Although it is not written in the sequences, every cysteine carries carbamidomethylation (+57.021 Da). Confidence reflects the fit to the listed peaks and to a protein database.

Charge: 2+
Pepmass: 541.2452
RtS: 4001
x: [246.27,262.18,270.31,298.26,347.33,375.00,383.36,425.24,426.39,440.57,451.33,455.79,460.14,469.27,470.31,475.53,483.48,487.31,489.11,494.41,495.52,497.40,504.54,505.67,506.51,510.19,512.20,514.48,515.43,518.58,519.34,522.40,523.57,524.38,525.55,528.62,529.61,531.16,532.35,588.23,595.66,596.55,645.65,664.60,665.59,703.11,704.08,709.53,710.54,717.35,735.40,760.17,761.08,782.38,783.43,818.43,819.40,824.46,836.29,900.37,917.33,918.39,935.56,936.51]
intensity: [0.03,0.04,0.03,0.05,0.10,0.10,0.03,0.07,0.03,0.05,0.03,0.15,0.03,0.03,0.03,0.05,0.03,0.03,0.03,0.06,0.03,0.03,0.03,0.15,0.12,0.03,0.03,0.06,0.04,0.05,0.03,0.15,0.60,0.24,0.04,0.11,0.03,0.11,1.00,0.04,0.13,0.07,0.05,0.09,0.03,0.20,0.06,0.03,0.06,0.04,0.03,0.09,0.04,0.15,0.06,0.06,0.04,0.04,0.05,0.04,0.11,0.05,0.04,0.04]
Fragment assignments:
  246.27 y2 +VK
  347.33 y3 +T
  494.41 y4 +F
  595.66 y5 +T
  710.54 y6 +D
  824.46 y7 +N
  487.31 b4
  588.23 b5 +T
  735.40 b6 +F
  836.29 b7 +T
  935.56 b8 +V
  469.27 b4-H2O
  717.35 b6-H2O
  818.43 b7-H2O
  917.33 b8-H2O
  532.35 parent-H2O²⁺
Suggested sequence: [Formyl]-NDNDTFTVK (85%)
Formula: C45H68N12O19; Calculated mass: 1080.4724 Da; Precursor error: +3.2 ppm; Intensity explained: 34%

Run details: The origin of the sample is Homo sapiens. The sample: material: carotid atherosclerotic plaque tissue; clinical group: carotid atherosclerosis; method: SDS-PAGE in-gel tryptic digest, label-free LC-MS/MS; fraction: gel band 1. For digestion, trypsin was used. MS/MS fragmentation: CID. MS2 resolution: low (0.5 m/z tolerance).